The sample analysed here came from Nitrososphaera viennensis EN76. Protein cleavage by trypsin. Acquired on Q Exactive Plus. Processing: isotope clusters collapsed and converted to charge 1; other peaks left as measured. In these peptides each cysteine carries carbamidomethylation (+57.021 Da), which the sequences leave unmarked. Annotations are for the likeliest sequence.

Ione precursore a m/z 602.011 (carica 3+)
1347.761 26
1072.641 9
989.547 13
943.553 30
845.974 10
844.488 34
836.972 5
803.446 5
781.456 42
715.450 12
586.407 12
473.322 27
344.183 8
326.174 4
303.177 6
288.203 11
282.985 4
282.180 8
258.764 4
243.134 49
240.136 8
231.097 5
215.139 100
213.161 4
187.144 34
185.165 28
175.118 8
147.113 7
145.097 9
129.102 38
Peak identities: 215.139 [a_2+], 243.134 [b_2+], 781.456 [y_13++], 844.488 [y_7+], 943.553 [y_8+], 473.322 [y_4+], 1347.761 [y_11+], 715.450 [y_6+], 586.407 [y_5+], 288.203 [y_2+], 845.974 [y_14++], 175.118 [y_1+], 344.183 [b_3+], 836.972 [y_14-H2O++], 231.097 [internal ET], 326.174 [b_3-H2O+]
Candidates, best first:
#1 IETLFEKVEEIGKLR (confidence 99%)
PTMs: none; Chemical formula: C82H138N20O25; Calculated monoisotopic mass: 1803.0142 Da; Bond coverage: 11 of 14; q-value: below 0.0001; Taxon: Nitrososphaera viennensis